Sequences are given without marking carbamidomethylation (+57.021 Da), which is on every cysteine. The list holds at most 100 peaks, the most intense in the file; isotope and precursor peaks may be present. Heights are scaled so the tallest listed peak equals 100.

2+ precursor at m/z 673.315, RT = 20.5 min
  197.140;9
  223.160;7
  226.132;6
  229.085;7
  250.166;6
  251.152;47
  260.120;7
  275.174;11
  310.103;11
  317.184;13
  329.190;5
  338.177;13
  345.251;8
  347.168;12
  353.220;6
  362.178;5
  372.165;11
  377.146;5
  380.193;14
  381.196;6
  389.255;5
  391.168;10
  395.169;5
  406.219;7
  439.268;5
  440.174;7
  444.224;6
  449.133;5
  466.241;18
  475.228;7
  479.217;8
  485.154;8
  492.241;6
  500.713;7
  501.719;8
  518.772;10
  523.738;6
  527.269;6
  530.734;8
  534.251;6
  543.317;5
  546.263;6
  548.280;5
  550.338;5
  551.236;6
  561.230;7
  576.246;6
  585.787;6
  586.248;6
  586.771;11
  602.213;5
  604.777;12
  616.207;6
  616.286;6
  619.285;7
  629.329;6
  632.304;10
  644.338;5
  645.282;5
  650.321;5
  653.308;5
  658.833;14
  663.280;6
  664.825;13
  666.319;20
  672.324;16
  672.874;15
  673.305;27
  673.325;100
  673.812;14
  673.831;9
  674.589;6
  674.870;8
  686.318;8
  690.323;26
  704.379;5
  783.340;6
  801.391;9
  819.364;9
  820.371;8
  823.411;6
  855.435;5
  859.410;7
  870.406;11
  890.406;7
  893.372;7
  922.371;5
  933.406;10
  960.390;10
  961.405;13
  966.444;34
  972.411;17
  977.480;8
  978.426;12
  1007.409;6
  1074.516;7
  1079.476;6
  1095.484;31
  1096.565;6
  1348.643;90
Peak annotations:
  338.177 y2 +YR
  466.241 y3 +Q
  819.364 y6 +SHE
  966.444 y7 +F
  1095.484 y8 +E
  604.777 y9(2+) +L
  251.152 b2 +HL
  380.193 b3 +E
  527.269 b4 +F
  362.178 b3-H2O
  223.160 a2
  372.165 internal-FSH
  395.169 internal-HEQ
  381.196 b3+i
  820.371 y6+i
Proposed peptides:
#1 HLEFSHEQYR - 99%
Chemical formula: C60H84N18O18
Monoisotopic mass: 1344.6211 Da
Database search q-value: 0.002
Observed mass: 1344.615 Da
Residues whose order the peaks leave open: S5-E7, Y9-R10

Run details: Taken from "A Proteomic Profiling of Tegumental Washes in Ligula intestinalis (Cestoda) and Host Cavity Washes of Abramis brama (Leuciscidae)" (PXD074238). The sample: extract: PBS wash with protease inhibitors. Protease for the digest: trypsin. For these measurements the instrument was timsTOF Pro.